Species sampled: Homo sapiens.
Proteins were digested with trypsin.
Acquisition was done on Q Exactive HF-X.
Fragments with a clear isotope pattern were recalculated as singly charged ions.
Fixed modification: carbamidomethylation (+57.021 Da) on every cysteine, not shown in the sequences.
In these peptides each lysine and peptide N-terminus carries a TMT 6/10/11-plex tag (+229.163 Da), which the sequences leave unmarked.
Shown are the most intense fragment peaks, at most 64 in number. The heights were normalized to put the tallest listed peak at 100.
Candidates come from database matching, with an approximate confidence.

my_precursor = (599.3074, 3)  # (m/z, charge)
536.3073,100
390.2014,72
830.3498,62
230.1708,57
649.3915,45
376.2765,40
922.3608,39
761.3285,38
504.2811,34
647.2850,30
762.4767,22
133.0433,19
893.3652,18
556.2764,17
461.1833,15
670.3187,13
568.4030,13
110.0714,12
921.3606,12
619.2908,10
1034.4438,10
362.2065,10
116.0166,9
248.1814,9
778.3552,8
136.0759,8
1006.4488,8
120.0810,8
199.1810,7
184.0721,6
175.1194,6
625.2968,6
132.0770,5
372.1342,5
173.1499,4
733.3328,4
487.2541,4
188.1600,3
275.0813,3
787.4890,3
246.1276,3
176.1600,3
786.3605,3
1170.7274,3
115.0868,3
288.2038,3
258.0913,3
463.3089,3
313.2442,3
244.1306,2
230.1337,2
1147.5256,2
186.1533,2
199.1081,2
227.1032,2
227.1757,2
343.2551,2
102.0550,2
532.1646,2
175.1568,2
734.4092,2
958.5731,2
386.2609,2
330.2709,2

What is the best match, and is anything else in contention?
CPCNCLLICK [secure, 99%]

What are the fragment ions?
133.0433 immonium C(cam) | 199.1810 internal-LL-28 | 227.1757 internal-LL | 230.1708 whole tag | 258.0913 internal-PC | 275.0813 internal-CN | 362.2065 a_1 | 372.1342 internal-PCN | 376.2765 y_1 | 390.2014 b_1 | 487.2541 b_2 | 532.1646 internal-PCNC | 536.3073 y_2 | 619.2908 a_3 | 647.2850 b_3 | 649.3915 y_3 | 733.3328 a_4 | 761.3285 b_4 | 762.4767 y_4 | 893.3652 a_5 | 921.3606 b_5 | 1006.4488 a_6 | 1034.4438 b_6 | 1147.5256 b_7